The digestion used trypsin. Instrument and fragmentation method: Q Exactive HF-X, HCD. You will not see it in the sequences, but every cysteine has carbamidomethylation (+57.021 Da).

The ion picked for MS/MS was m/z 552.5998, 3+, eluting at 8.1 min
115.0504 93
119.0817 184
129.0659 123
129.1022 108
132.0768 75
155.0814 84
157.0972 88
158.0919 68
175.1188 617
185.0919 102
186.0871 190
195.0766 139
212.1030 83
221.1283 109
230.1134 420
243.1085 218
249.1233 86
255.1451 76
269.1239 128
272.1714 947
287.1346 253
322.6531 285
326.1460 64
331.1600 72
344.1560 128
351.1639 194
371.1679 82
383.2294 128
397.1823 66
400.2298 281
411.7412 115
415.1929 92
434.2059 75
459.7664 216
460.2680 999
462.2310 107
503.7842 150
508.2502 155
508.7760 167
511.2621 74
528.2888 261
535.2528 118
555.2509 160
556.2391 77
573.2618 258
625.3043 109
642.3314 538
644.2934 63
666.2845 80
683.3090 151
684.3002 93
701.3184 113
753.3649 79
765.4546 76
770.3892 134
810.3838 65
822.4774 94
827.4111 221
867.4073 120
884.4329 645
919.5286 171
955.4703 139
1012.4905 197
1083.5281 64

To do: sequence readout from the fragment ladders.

The 3+ precursor at m/z 552.5998 corresponds to a neutral mass of 1654.778 Da.

y fragments, read from the C-terminus, starting with one water and one proton (19.018):
y1 175.1188: +156.1010 = R
y2 272.1714: +97.0526 = P
y3 400.2298: +128.0584 = Q
y4 528.2888: +128.0590 = Q
y5 642.3314: +114.0426 = N
y6 770.3892: +128.0578 = Q
y7 827.4111: +57.0219 = G
y8 884.4329: +57.0218 = G
y9 955.4703: +71.0374 = A
y10 1012.4905: +57.0202 = G
y11 1083.5281: +71.0376 = A
From the final y ion to the whole peptide (MH+): 572.26 = residues not identified by this step

Beginning at a proton (1.007), read the b ions from the N-terminus:
b2 230.1134: +229.1061 = maybe Q + T; order not shown
b3 331.1600: +101.0466 = T
b? 573.2618: +242.1018 = maybe N + Q; order not shown
b? 644.2934: +71.0316 = A
b? 701.3184: +57.0250 = G

From these steps alone: (229.1061 Da)T(242.1018 Da)AGAGGQNQQPR.

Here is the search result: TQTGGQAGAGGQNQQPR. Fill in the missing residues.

Gap 229.1061 -> TQ (229.106)
Gap 242.1018 -> GGQ (242.102)
Peptide mass: 1654.777 Da (calculated).

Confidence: almost certain
Peaks accounted for: 272.17: y2; 884.43: y8; 175.12: y1; 642.33: y5; 230.11: b2; 400.23: y3; 528.29: y4; 573.26: b6; 287.13: int(QTG); 827.41: y7; 243.11: int(QN); 1012.49: y10; 186.09: int(GQ); 555.25: b6-H2O; 683.31: b8-H2O; 955.47: y9; 770.39: y6; 344.16: int(QTGG); 269.12: int(QTG-H2O); 129.07: int(AG); 867.41: y8-NH3; 701.32: b8; 625.30: y5-NH3; 684.30: b8-NH3; 115.05: int(GG); 212.10: b2-H2O; 371.17: int(QNQ); 753.36: y6-NH3; 556.24: b6-NH3; 255.15: y2-NH3; 434.21: y8-NH3²⁺; 511.26: y4-NH3; 331.16: b3; 158.09: y1-NH3; 810.38: y7-NH3; 1083.53: y11; 644.29: b7